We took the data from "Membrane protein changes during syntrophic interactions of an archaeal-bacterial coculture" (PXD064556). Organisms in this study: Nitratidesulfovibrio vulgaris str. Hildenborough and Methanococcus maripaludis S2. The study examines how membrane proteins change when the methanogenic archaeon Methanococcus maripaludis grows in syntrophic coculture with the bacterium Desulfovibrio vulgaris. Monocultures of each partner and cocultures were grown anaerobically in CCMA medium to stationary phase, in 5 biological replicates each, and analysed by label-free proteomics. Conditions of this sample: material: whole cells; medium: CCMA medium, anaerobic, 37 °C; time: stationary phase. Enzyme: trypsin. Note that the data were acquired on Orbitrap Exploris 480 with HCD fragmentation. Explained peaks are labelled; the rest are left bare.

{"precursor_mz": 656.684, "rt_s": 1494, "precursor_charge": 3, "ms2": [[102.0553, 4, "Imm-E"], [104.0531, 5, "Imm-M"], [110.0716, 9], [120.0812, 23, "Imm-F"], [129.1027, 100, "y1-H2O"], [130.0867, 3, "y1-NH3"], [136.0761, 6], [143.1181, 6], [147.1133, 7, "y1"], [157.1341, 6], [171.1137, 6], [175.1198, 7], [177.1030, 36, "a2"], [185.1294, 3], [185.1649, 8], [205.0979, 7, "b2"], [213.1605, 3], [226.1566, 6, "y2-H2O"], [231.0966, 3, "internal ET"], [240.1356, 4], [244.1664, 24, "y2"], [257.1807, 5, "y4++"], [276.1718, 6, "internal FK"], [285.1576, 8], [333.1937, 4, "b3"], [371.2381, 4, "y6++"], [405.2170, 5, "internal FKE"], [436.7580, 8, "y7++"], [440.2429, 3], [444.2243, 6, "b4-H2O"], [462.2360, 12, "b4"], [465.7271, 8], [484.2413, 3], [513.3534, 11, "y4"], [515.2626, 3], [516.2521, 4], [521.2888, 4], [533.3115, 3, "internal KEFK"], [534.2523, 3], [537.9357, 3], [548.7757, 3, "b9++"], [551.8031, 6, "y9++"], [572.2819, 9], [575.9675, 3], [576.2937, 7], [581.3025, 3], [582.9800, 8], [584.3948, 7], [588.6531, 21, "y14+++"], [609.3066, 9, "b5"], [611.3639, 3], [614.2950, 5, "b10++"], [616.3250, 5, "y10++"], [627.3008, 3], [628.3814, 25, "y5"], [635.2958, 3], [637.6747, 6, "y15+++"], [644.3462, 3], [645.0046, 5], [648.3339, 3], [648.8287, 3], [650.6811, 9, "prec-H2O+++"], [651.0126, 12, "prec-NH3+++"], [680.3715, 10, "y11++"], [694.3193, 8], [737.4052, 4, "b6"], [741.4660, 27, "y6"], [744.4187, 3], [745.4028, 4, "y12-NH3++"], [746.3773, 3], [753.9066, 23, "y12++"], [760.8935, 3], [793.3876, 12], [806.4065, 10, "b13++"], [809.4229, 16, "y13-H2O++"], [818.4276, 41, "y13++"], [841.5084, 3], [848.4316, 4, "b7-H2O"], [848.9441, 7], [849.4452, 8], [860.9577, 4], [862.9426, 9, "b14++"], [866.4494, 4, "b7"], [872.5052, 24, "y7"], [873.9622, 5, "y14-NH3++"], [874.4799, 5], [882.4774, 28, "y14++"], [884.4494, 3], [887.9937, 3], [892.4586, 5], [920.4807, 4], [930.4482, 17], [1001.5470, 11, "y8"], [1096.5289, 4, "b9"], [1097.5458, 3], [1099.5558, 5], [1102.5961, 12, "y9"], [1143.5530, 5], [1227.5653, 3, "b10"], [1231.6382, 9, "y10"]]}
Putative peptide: GFKEFKETEMIDRLPK - 99%
Formula: C89H142N22O26S; Monoisotopic mass: 1967.0186 Da; Explained intensity: 71%; Bond coverage: 15 of 15; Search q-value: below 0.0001; Source protein: Threonine synthase (thrC, Q6M0Y3); Protein positions: 244-259; Measured neutral mass: 1967.030 Da; Order taken from the database: none